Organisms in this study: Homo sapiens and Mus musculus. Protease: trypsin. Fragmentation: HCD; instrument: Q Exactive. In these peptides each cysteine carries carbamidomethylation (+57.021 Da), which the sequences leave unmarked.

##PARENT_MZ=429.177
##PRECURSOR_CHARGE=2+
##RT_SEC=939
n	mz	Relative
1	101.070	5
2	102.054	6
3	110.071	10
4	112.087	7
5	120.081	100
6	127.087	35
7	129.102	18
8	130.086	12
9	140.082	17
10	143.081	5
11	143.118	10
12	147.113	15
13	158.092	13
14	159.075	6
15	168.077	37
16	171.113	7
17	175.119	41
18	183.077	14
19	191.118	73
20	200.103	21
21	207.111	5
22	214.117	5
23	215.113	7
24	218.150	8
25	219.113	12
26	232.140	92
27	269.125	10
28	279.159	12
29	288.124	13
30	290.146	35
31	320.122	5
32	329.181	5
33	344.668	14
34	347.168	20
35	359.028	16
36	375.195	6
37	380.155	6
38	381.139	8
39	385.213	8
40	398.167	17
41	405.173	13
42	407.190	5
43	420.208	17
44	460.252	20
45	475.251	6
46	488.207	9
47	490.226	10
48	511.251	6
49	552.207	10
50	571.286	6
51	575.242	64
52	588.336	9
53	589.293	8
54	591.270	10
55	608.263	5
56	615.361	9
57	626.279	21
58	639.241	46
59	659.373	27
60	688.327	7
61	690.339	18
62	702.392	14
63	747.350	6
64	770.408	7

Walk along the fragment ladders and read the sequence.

The precursor ion at m/z 429.177 carries charge 2+, so its neutral mass is 856.339 Da.

Take water plus a proton (19.018) as the start and read the y series from the C-terminus:
y1 175.119: +156.101 = R
y2 290.146: +115.027 = D
y3 405.173: +115.027 = D
y4 552.207: +147.034 = M(+15.99)
y5 639.241: +87.034 = S
MH+ - last y ion: 218.11 = maybe A + F; order not shown

Together the steps give [218.11 Da]SM(+15.99)DDR, with each open stretch written as its mass.

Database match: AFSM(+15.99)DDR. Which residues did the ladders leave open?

- AF: calculated 218.106, observed 218.11
The whole peptide comes to 856.339 Da, against 856.339 measured.

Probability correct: 0.99
Peaks accounted for: 112.087 [Imm-R-NH3]; 120.081 [Imm-F]; 158.092 [y1-NH3]; 175.119 [y1]; 191.118 [a2]; 219.113 [b2]; 288.124 [y5-CH4SO 2+]; 290.146 [y2]; 320.122 [y5 2+]; 405.173 [y3]; 488.207 [y4-CH4SO]; 552.207 [y4]; 575.242 [y5-CH4SO]; 639.241 [y5]